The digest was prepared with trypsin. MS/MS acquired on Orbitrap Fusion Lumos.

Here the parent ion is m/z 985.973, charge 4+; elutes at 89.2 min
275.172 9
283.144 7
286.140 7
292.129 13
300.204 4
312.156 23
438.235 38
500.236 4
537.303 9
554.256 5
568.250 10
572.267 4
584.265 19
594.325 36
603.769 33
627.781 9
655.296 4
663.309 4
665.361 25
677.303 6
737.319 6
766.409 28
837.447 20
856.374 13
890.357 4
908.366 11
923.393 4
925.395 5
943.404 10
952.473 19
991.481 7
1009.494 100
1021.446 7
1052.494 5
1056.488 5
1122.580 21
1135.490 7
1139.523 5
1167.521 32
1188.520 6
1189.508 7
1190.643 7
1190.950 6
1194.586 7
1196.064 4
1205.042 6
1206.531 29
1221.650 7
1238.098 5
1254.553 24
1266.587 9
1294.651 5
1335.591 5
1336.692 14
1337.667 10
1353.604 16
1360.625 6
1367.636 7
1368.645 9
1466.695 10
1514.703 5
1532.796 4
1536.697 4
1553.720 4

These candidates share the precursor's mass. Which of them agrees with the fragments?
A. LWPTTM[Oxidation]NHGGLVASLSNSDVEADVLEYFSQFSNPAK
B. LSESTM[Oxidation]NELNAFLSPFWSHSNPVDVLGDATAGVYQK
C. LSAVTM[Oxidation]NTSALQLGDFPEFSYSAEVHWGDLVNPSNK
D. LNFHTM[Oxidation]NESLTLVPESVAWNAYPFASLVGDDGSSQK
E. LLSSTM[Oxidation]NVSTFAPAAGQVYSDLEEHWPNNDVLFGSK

LSESTM[Oxidation]NELNAFLSPFWSHSNPVDVLGDATAGVYQK, option B. Count the b and y ions that match: 0 for A, 24 for B, 0 for C, 2 for D and 1 for E.

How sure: 0.99
What each peak is:
- 1009.494: y10
- 438.235: y3
- 594.325: y5
- 1206.531: b11
- 766.409: y7
- 665.361: y6
- 312.156: b3-H2O
- 1122.580: y11
- 837.447: y8
- 952.473: y9
- 1353.604: b12
- 292.129: int. YQ
- 908.366: b8
- 1466.695: b13
- 537.303: y4
- 275.172: y2
- 1194.586: y22(2+)
- 1135.490: b10
- 1021.446: b9
- 286.140: int. LGD
- 1189.508: b11-NH3
- 991.481: y10-H2O
- 1221.650: y12
- 1188.520: b11-H2O
- 1360.625: b24(2+)
- 1205.042: b21(2+)
- 1238.098: y23(2+)
- 1335.591: b12-H2O
- 1294.651: y24(2+)
- 1532.796: y15
- 1553.720: b14
- 655.296: int. PFWSH
- 1536.697: b14-NH3
- 890.357: b8-H2O
- 500.236: b5-H2O